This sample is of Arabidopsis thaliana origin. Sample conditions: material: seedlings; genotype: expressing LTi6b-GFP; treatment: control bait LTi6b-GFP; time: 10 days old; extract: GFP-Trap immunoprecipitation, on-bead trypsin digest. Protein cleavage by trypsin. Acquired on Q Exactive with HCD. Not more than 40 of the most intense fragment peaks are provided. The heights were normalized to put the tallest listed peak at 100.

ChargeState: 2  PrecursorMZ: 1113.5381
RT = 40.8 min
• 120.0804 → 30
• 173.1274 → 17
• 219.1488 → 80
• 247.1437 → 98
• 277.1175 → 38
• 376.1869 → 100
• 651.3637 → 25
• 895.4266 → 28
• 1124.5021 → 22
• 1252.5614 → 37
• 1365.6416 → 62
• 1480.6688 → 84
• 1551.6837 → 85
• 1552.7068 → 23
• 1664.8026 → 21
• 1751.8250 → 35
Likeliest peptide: VFEVSLADLQNDEDNAYRK
How sure: 0.99
Chemical formula: C96H148N26O35; Calculated mass: 2225.0600 Da; Precursor mass error: +0.7 ppm; Bonds covered: 11 of 18; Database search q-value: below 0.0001; Source protein: Small ribosomal subunit protein eS1y (RPS3AB, Q42262); Protein's organism: Arabidopsis thaliana; Measured neutral mass: 2225.062 Da
Interpreted peaks:
• 120.0804 → 30 [imm(F)]
• 173.1274 → 17 [none]
• 219.1488 → 80 [a2+]
• 247.1437 → 98 [b2+]
• 277.1175 → 38 [internal FE]
• 376.1869 → 100 [b3+]
• 651.3637 → 25 [y5+]
• 895.4266 → 28 [y7+]
• 1124.5021 → 22 [y9+]
• 1252.5614 → 37 [y10+]
• 1365.6416 → 62 [y11+]
• 1480.6688 → 84 [y12+]
• 1551.6837 → 85 [y13+]
• 1552.7068 → 23 [none]
• 1664.8026 → 21 [y14+]
• 1751.8250 → 35 [y15+]